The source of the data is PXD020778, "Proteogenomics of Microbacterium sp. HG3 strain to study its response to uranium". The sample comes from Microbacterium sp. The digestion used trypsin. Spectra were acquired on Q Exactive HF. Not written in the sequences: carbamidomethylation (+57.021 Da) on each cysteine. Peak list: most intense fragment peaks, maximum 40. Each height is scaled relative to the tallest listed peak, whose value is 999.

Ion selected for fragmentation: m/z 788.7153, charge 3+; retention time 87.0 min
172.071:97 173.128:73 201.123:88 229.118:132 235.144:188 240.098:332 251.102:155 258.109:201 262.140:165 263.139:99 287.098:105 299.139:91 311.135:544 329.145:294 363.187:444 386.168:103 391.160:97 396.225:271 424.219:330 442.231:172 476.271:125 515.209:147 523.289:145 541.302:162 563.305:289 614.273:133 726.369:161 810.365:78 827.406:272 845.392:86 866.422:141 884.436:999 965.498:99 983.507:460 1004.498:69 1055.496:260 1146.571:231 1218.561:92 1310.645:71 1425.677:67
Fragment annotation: y2 +DK at 262.140 | y3 +T at 363.187 | y4 +I at 476.271 | y5 +S at 563.305 | y6 +Y at 726.369 | y7 +T at 827.406 | y8 +G at 884.436 | y9 +V at 983.507 | y10 +Y at 1146.571 | b2 +EQ at 258.109 | b3 +A at 329.145 | b4 +I at 442.231 | b5 +V at 541.302 | b10 at 1055.496 | b11 +Y at 1218.561 | y8-H2O at 866.422 | y9-H2O at 965.498 | b2-H2O at 240.098 | b3-H2O at 311.135 | b4-H2O at 424.219 | b5-H2O at 523.289 | b8-NH3 at 810.365 | internal NG at 172.071 | internal SI-CO at 173.128 | internal SI at 201.123 | internal DI at 229.118 | internal YV-CO at 235.144 | internal YS at 251.102 | internal YV at 263.139 | internal NGD at 287.098 | internal VNGD at 386.168
Possible peptides:
1) EQAIVNGDIDYYVGTYSITDK: 99%
Modifications: none | Elemental formula: C105H158N24O38 | Calculated mass: 2363.1169 Da | Precursor mass error: +3.0 ppm | Matched intensity: 87% | Observed mass: 2363.124 Da | Order not fixed by the main ion series: E1-Q2, N6-D10, D20-K21